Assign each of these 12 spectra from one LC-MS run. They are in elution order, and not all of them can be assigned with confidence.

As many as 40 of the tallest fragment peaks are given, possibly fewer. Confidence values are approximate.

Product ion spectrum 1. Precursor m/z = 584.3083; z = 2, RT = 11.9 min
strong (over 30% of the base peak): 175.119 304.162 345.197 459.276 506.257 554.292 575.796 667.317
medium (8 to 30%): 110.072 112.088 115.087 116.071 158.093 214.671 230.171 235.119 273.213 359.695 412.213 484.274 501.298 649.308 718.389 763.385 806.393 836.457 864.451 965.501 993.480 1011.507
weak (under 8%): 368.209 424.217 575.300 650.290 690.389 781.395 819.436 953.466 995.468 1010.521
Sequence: (+229.16)-DRPHEER
P(correct): 0.98
Modifications: a TMT 6/10/11-plex tag on the N-terminus
Matched intensity: 68%
Order not fixed by the main ion series: P3-H4
Peak identities:
y1	175.119
y2	304.162
y5	667.317
y6^2+	412.213
b1	345.197
b2	501.298
b4^2+	368.209
b5	864.451
y1-NH3	158.093
y5-H2O	649.308
y5-NH3	650.290
y6-NH3	806.393
b2-NH3	484.274
b4-NH3	718.389
b4-NH3^2+	359.695
b5-NH3^2+	424.217
a5	836.457
p-H2O^2+	575.300
p-NH3^2+	575.796
int PH	235.119
imm(H)	110.072
imm(R-NH3)	112.088
intact tag	230.171

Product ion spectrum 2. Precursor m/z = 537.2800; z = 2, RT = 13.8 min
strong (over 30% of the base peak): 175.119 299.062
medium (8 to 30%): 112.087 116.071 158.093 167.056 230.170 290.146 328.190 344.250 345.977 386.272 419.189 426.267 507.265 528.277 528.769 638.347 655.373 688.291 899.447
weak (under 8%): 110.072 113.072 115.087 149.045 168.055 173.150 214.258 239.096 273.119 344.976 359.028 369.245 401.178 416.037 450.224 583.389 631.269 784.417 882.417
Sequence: (+229.16)-RGPDEDR
P(correct): 0.90
Modifications: a TMT 6/10/11-plex tag on the N-terminus
Matched intensity: 66%
Species: Mus musculus
Order not fixed by the main ion series: P3-D4
Peak identities:
y1	175.119
y2	290.146
y3	419.189
y5	631.269
y6	688.291
b1	386.272
b4	655.373
b4^2+	328.190
b5	784.417
b6	899.447
b6^2+	450.224
y1-NH3	158.093
y2-NH3	273.119
y3-H2O	401.178
b2-NH3	426.267
b4-NH3	638.347
b6-NH3	882.417
p-H2O^2+	528.277
p-NH3^2+	528.769
imm(R-NH3)	112.087
intact tag	230.170

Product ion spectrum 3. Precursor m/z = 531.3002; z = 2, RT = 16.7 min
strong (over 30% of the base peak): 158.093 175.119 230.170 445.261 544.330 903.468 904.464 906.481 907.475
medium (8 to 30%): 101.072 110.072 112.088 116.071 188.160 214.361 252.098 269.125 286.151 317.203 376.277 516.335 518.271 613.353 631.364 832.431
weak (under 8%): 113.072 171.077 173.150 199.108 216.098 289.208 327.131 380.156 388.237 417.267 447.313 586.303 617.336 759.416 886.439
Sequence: (+229.16)-SQVSQQR
P(correct): 0.99
Modifications: a TMT 6/10/11-plex tag on the N-terminus
Matched intensity: 57%
Species: Mus musculus
Order not fixed by the main ion series: none
Peak identities:
y1	175.119
y4	518.271
y5	617.336
b1	317.203
b2	445.261
b3	544.330
b4	631.364
b5	759.416
y1-NH3	158.093
y2-NH3	286.151
b4-H2O	613.353
a1	289.208
a2	417.267
a3	516.335
int SQ	216.098
imm(Q)	101.072
imm(R-NH3)	112.088
intact tag	230.170

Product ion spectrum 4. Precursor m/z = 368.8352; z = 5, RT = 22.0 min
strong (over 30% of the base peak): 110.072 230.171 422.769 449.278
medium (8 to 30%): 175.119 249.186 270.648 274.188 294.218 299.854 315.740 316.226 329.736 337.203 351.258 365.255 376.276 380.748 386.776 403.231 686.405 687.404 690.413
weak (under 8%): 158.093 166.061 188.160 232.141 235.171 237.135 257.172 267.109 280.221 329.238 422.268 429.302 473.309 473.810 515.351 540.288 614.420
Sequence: (+229.16)-K(+229.16)AADVHEVRK(+229.16)
P(correct): 0.99
Modifications: a TMT 6/10/11-plex tag on the N-terminus, a TMT 6/10/11-plex tag on K1 and a TMT 6/10/11-plex tag on K10
Matched intensity: 66%
Species: Mus musculus
Order not fixed by the main ion series: V8-R9
Peak identities:
y1	376.276
y3^2+	316.226
y4^2+	380.748
y5^2+	449.278
y5^3+	299.854
b1^2+	294.218
b2^2+	329.736
b3^2+	365.255
b4^2+	422.769
y2-NH3	515.351
y3-NH3	614.420
int VH	237.135
int HE	267.109
imm(H)	110.072
intact tag	230.171

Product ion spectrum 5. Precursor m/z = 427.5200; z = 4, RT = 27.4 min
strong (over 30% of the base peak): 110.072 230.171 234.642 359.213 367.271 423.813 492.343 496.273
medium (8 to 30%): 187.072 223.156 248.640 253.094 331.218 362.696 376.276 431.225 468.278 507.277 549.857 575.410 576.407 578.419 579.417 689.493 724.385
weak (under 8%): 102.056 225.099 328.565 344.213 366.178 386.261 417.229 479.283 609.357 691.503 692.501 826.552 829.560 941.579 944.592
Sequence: (+229.16)-EHIDHIK(+229.16)K(+229.16)
P(correct): 0.99
Modifications: a TMT 6/10/11-plex tag on the N-terminus, a TMT 6/10/11-plex tag on K7 and a TMT 6/10/11-plex tag on K8
Matched intensity: 77%
Species: Mus musculus
Order not fixed by the main ion series: none
Peak identities:
y1	376.276
y2^2+	367.271
y3^2+	423.813
y4^2+	492.343
y4^3+	328.565
y5^2+	549.857
b1	359.213
b2	496.273
b2^2+	248.640
b3	609.357
b4	724.385
b4^2+	362.696
b5^2+	431.225
a1	331.218
a2	468.278
int DH-CO	225.099
int DH	253.094
int HID	366.178
imm(E)	102.056
imm(H)	110.072
intact tag	230.171

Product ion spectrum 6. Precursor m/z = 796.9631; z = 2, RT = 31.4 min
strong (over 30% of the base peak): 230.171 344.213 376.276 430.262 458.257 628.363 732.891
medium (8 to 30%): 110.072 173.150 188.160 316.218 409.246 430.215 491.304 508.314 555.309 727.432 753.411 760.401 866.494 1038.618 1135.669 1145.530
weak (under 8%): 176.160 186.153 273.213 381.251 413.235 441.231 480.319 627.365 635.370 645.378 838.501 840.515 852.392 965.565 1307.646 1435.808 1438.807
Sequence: (+229.16)-NNPPTIVHDK(+229.16)
P(correct): 0.99
Modifications: a TMT 6/10/11-plex tag on the N-terminus and a TMT 6/10/11-plex tag on K10
Matched intensity: 77%
Species: Mus musculus
Order not fixed by the main ion series: P4-T5
Peak identities:
y1	376.276
y2	491.304
y3	628.363
y4	727.432
y5	840.515
y7	1038.618
y8	1135.669
b1	344.213
b2	458.257
b3	555.309
b5	753.411
b6	866.494
b7	965.565
b2-NH3	441.231
a1	316.218
a2	430.262
a6	838.501
int PPTI	409.246
int PPTIV	508.314
int PPTIVH	645.378
imm(H)	110.072
intact tag	230.171

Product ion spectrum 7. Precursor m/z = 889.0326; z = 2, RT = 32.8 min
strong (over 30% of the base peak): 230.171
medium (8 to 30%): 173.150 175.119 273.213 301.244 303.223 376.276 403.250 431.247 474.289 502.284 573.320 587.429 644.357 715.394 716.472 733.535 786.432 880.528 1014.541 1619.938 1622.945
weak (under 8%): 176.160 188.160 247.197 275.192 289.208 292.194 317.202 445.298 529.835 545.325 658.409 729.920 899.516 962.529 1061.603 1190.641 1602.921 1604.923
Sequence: (+229.16)-K(+229.16)EVGVSISGSTVR
P(correct): 0.99
Modifications: a TMT 6/10/11-plex tag on the N-terminus and a TMT 6/10/11-plex tag on K1
Matched intensity: 35%
Species: Mus musculus
Order not fixed by the main ion series: G4-S6, I7-G9, S10-V12
Peak identities:
y1	175.119
y10	962.529
y11	1061.603
y12	1190.641
b1	587.429
b2	716.472
b6^2+	529.835
b9^2+	658.409
p-NH3^2+	880.528
intact tag	230.171

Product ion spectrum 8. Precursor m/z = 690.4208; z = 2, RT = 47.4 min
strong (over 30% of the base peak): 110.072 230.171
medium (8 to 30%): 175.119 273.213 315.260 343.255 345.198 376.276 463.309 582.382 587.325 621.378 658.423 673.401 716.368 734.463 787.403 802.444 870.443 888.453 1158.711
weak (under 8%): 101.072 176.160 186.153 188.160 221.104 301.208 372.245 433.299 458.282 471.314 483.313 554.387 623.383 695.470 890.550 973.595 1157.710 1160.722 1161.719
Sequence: (+229.16)-LM(+15.99)GVLGTSK(+229.16)
P(correct): 0.99
Modifications: a TMT 6/10/11-plex tag on the N-terminus, oxidation on M2 and a TMT 6/10/11-plex tag on K9
Matched intensity: 49%
Species: Mus musculus
Order not fixed by the main ion series: G3-V4, G6-T7
Peak identities:
y1	376.276
y2	463.309
y4	621.378
y5	734.463
y7	890.550
b1	343.255
y8-CH4SO	973.595
b3-CH4SO	483.313
b4-CH4SO	582.382
b5-CH4SO	695.470
a1	315.260
p-CH4SO^2+	658.423
intact tag	230.171

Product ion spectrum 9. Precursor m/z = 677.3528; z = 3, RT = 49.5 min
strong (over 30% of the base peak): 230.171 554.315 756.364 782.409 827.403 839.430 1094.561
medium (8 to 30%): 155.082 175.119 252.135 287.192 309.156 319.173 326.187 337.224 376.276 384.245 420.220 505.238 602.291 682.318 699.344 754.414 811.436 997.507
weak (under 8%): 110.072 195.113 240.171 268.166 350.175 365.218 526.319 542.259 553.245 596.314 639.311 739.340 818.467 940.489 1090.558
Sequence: (+229.16)-GPP(+15.99)GPMGPPGLAGPPGESGR
P(correct): 0.60
Lower-ranked matches: (+229.16)-GPPGPM(+15.99)GPPGLAGPPGESGR - 0.40
Localization is not certain.
Species: Mus musculus
Peak identities, assuming the first:
y1	175.119
y3	319.173
y5	505.238
y6	602.291
y7	699.344
y7^2+	350.175
y8	756.364
y9	827.403
y10	940.489
y11	997.507
y12	1094.561
y13^2+	596.314
b1	287.192
b2	384.245
b4	554.315
b6	782.409
b7	839.430
b10	1090.558
y7-NH3	682.318
y8-NH3	739.340
a4	526.319
a6	754.414
a7	811.436
int GP	155.082
int PP	195.113
int GPP	252.135
int PGL	268.166
int GPPG	309.156
int PPGL	365.218
int PP(+15.99)GPMG	553.245
intact tag	230.171

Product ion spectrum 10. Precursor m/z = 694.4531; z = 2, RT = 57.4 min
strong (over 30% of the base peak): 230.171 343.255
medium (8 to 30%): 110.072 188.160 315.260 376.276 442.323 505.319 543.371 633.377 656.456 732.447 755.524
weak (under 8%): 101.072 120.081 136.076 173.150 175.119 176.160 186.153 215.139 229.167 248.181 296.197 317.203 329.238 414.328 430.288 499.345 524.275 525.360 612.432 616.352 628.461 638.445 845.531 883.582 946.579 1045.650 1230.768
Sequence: (+229.16)-LVTLVQEK(+229.16)
P(correct): 0.99
Modifications: a TMT 6/10/11-plex tag on the N-terminus and a TMT 6/10/11-plex tag on K8
Matched intensity: 78%
Species: Mus musculus
Order not fixed by the main ion series: none
Peak identities:
y1	376.276
y2	505.319
y3	633.377
y4	732.447
y5	845.531
y6	946.579
y7	1045.650
b1	343.255
b2	442.323
b3	543.371
b4	656.456
b5	755.524
b6	883.582
y3-NH3	616.352
b3-H2O	525.360
b4-H2O	638.445
a1	315.260
a2	414.328
a4	628.461
int TL	215.139
imm(Q)	101.072
intact tag	230.171

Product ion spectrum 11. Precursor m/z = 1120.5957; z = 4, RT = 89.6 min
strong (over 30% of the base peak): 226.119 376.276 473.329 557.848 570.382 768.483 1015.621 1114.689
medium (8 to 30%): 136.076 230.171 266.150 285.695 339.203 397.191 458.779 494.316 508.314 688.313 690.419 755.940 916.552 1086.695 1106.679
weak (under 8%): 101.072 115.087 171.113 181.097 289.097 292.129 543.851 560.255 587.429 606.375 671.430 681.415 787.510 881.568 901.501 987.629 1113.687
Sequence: (+229.16)-K(+229.16)AEEVVPPAMYQFSQYVC(+57.02)QQTGLEMPQLPTPPK(+229.16)
P(correct): 0.99
Modifications: a TMT 6/10/11-plex tag on the N-terminus, a TMT 6/10/11-plex tag on K1, carbamidomethylation on C18 and a TMT 6/10/11-plex tag on K33
Matched intensity: 96%
Species: Mus musculus
Order not fixed by the main ion series: A2-E3, P8-A9, Y11-Q12, F13-M25, P26-Q27
Peak identities:
y1	376.276
y2	473.329
y3	570.382
y3^2+	285.695
y4	671.430
y5	768.483
y6	881.568
y8	1106.679
b1	587.429
b3	787.510
b4	916.552
b4^2+	458.779
b5	1015.621
b5^2+	508.314
b6	1114.689
b6^2+	557.848
b7^2+	606.375
b9^2+	690.419
b10^2+	755.940
b12^2+	901.501
b9-H2O^2+	681.415
a5	987.629
a6	1086.695
int GL	171.113
int PQ	226.119
int PPA	266.150
int C(+57.02)Q	289.097
int YQ	292.129
int PQL	339.203
int PPAM	397.191
int PPAMY	560.255
int PPAMYQ	688.313
imm(Q)	101.072
imm(Y)	136.076
intact tag	230.171

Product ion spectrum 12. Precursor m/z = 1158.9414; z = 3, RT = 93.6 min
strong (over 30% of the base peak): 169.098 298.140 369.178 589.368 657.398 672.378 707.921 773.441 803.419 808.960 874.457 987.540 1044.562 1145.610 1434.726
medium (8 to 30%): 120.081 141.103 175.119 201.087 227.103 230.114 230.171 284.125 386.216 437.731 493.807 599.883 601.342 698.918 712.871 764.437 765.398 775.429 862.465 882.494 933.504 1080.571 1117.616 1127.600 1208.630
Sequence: (+229.16)-ELEAMALGTPAEAIEITAPEGAFASADTLLSR
P(correct): 0.90
Modifications: a TMT 6/10/11-plex tag on the N-terminus
Matched intensity: 72%
Species: Mus musculus
Order not fixed by the main ion series: E1-E3, P10-A18, P19-E20, G21-A22, A26-D27, T28-S31
Peak identities:
y1	175.119
y5	589.368
y7	775.429
y8	862.465
y9	933.504
y10	1080.571
y12	1208.630
y14	1434.726
b3	601.342
b4	672.378
b5	803.419
b6	874.457
b7	987.540
b8	1044.562
b9	1145.610
b9-H2O	1127.600
a9	1117.616
int PA-CO	141.103
int PA	169.098
int EA	201.087
int PE	227.103
int ASA	230.114
int PEG	284.125
int PAE	298.140
int PAEA	369.178
imm(F)	120.081
intact tag	230.171

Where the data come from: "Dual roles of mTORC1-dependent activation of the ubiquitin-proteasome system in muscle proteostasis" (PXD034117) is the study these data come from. Sample organism: Mus musculus. Proteomics of mouse muscle with chronic mTORC1 stimulation through muscle-specific Tsc1 deletion, with or without PKB/Akt stimulation, compared with controls. The study tests how mTORC1 drives ubiquitin-proteasome system stimulation and muscle atrophy. The sample: material: skeletal muscle. Proteins were proteolysed with trypsin. MS/MS acquired on Q Exactive HF.